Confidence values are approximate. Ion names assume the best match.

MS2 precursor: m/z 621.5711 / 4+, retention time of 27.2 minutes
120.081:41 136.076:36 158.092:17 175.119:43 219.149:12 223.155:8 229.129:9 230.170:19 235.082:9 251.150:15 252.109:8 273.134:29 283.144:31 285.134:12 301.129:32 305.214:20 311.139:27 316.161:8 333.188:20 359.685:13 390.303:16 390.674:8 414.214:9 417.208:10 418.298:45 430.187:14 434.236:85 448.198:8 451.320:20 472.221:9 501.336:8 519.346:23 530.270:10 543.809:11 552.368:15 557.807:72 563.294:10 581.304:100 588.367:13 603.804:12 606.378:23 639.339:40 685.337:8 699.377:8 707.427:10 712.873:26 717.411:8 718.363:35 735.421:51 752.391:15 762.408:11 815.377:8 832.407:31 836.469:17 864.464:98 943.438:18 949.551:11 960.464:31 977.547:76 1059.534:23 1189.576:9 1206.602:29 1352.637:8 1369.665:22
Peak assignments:
175.119	y1 +R
333.188	y3 +SA
434.236	y4 +T
581.304	y5 +F
718.363	y6 +H
359.685	y6++
832.407	y7 +N
960.464	y8 +Q
1059.534	y9 +V
530.270	y9++
1206.602	y10 +F
603.804	y10++
1369.665	y11 +Y
685.337	y11++
418.298	b1 +(tmtpro)-I
519.346	b2 +T
606.378	b3 +S
735.421	b4 +E
864.464	b5 +E
977.547	b6 +L
557.807	b7++ +H
639.339	b8++ +Y
712.873	b9++ +F
762.408	b10++ +V
158.092	y1-NH3
229.129	y2-NH3
316.161	y3-NH3
417.208	y4-NH3
563.294	y5-H2O
815.377	y7-NH3
943.438	y8-NH3
472.221	y8-NH3++
1189.576	y10-NH3
1352.637	y11-NH3
501.336	b2-H2O
588.367	b3-H2O
717.411	b4-H2O
390.303	a1
707.427	a4
836.469	a5
949.551	a6
223.155	int LH-CO
251.150	int LH
252.109	int NH
273.134	int HY-CO
283.144	int YF-CO
285.134	int HF
301.129	int HY
311.139	int YF
414.214	int LHY
448.198	int HYF
120.081	immonium F
136.076	immonium Y
305.214	intact tag
Proposed peptides:
1. (tmtpro)-ITSEELHYFVQNHFTSAR - 99%
Molecular formula: C106[13C]7H168N28[15N]2O33
Calculated mass: 2482.2566 Da
Measured neutral mass: 2482.255 Da

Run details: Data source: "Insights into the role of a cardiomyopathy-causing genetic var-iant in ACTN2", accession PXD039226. The sample is from Mus musculus. The sample: strain: C57BL/6J; material: embryonic heart ventricle; time: embryonic day 15.5; multiplexed genotypes: wild type and homozygous Actn2 p.Met228Thr (6 each). Protein cleavage by trypsin. Note that the instrument was Q Exactive HF.